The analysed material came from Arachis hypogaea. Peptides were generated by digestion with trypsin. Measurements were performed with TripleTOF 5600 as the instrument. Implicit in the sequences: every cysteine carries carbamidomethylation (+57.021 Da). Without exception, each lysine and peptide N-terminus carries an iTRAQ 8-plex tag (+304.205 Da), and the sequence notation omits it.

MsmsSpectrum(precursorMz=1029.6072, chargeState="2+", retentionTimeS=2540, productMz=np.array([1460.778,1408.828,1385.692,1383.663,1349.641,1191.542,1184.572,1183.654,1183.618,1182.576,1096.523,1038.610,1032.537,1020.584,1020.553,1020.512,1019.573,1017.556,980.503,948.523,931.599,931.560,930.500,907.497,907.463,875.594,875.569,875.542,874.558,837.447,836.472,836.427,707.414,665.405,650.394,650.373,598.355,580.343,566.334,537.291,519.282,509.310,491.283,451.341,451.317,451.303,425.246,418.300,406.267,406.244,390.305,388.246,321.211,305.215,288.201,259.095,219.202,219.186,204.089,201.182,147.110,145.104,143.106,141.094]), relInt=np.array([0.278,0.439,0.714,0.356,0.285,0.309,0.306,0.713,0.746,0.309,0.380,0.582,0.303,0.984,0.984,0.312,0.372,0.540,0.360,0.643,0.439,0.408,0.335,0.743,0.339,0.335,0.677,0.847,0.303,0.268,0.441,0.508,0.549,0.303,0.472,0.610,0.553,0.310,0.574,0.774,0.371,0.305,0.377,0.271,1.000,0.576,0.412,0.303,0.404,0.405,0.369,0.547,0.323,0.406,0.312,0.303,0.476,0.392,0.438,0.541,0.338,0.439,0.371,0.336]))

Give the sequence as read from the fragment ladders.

The precursor at m/z 1029.6072 with charge 2+ has a neutral mass of 2057.200 Da.

y ladder, read from the C-terminal end, beginning with water plus a proton (19.018):
y1 451.317: +432.299 = K(+304.21)
y2 566.334: +115.017 = D
y3 665.405: +99.071 = V
y5 875.542: +210.137 = a gap that may be L/I + P (this step gives no order)
y6 1038.610: +163.068 = Y
What remains between the final y ion and the whole peptide (MH+)? 1019.60 = a gap that this step does not resolve

b fragments, read from the N-terminus, starting with one proton (1.007):
b1 406.267: +405.260 = T with the terminal +304.21
b2 537.291: +131.024 = M
b3 650.394: +113.103 = L/I
b4 707.414: +57.020 = G
b6 907.497: +200.083 = a gap that may be A + E (this step gives no order)
b7 1020.584: +113.087 = L/I

Reading, N- to C-terminus: TMLG<200.083>LY<210.137>VDK (unresolved stretches are given as masses). Read L as L or I.

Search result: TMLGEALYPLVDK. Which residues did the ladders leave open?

Gap 200.083 -> EA (200.080)
Gap 210.137 -> PL (210.137)
Total: 2057.169 Da calculated, 2057.200 Da from the precursor.

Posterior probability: 0.99
Fragment assignments: 406.267 [b1] | 451.317 [y1] | 509.310 [a2] | 519.282 [b2-H2O] | 537.291 [b2] | 566.334 [y2] | 650.394 [b3] | 665.405 [y3] | 707.414 [b4] | 875.542 [y5] | 907.497 [b6] | 1020.584 [b7] | 1038.610 [y6] | 1183.618 [b8]